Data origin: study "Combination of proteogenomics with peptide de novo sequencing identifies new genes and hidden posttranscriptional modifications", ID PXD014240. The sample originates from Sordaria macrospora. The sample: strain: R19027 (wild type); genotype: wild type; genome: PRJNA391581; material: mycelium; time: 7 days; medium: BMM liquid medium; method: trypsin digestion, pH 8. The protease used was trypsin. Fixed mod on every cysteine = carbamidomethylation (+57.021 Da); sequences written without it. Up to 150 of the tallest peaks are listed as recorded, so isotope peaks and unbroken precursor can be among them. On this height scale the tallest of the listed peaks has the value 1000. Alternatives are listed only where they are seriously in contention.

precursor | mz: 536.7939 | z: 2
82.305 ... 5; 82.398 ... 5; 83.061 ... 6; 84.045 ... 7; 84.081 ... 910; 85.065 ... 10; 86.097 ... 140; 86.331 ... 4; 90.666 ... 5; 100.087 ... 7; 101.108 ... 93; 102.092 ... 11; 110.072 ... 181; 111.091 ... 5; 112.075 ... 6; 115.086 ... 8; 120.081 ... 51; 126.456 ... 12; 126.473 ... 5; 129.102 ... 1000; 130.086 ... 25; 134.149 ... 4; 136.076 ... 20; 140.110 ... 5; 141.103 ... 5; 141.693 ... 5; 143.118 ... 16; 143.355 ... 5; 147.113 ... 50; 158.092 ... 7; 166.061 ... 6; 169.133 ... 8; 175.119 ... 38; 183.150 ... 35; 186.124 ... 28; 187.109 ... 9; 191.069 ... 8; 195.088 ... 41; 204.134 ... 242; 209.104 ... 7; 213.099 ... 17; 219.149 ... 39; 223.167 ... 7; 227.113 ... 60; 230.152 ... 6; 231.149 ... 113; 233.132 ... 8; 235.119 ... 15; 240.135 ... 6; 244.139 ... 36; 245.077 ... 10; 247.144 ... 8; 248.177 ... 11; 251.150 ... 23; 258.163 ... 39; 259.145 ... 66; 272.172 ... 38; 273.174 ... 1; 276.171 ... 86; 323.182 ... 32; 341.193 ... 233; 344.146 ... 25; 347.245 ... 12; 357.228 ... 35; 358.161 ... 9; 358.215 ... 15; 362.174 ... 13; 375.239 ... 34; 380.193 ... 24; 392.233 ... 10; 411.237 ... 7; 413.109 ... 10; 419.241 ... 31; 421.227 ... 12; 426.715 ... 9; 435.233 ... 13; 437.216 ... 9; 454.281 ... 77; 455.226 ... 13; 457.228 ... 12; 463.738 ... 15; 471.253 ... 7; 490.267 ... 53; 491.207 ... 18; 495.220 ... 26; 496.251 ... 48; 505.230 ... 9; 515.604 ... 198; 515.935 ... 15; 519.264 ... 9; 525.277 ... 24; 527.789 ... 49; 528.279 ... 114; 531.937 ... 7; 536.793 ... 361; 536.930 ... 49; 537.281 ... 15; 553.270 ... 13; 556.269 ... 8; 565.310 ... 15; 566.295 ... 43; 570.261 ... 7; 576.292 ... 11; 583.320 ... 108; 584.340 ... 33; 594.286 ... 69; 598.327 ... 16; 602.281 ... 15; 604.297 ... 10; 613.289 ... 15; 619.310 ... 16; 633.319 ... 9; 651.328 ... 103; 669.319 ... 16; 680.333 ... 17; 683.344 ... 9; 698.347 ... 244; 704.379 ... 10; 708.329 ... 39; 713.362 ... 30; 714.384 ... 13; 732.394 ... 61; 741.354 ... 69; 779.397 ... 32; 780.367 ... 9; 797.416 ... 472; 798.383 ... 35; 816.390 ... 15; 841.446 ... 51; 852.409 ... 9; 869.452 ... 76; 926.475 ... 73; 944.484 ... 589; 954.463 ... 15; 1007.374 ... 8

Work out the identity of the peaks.
84.045: immonium E-H2O
84.081: immonium K-NH3
86.097: immonium L/I
101.108: a1+
110.072: immonium H
120.081: immonium F
129.102: y1-H2O+
130.086: y1-NH3+
147.113: y1+
186.124: y2-H2O+
187.109: y2-NH3+
195.088: HG internal
204.134: y2+
219.149: FV-CO internal
245.077: DE internal
247.144: FV internal
248.177: a2+
251.150: LH internal
258.163: b2-H2O+
259.145: b2-NH3+
276.171: b2+
323.182: y3-H2O+
341.193: y3+
344.146: VDE internal
347.245: a3+
357.228: b3-H2O+
358.161: DEL internal
358.215: b3-NH3+
362.174: FVD internal
375.239: b3+
380.193: ELH internal
426.715: b7-NH3++
435.233: b7++
437.216: ELHG internal
454.281: y4+
455.226: b8-NH3++
457.228: VDEL internal
463.738: b8++
490.267: b4+
495.220: DELH internal
527.789: prec-H2O++
528.279: prec-NH3++
536.793: prec++
565.310: y5-H2O+
566.295: y5-NH3+
583.320: y5+
602.281: b5-NH3+
619.310: b5+
680.333: y6-H2O+
698.347: y6+
714.384: b6-H2O+
732.394: b6+
797.416: y7+
869.452: b7+
926.475: b8+
944.484: y8+

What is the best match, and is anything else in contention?
KFVDELHGK, probability 99%

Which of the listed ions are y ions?
y1, y2, y3, y4, y5, y6, y7 and y8.

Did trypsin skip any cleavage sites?
Missed cleavages: 1; C-terminal to K1.

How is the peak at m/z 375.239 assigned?
The identity of the m/z 375.239 peak is b3+: the first 3 residues (KFV), charge 1+.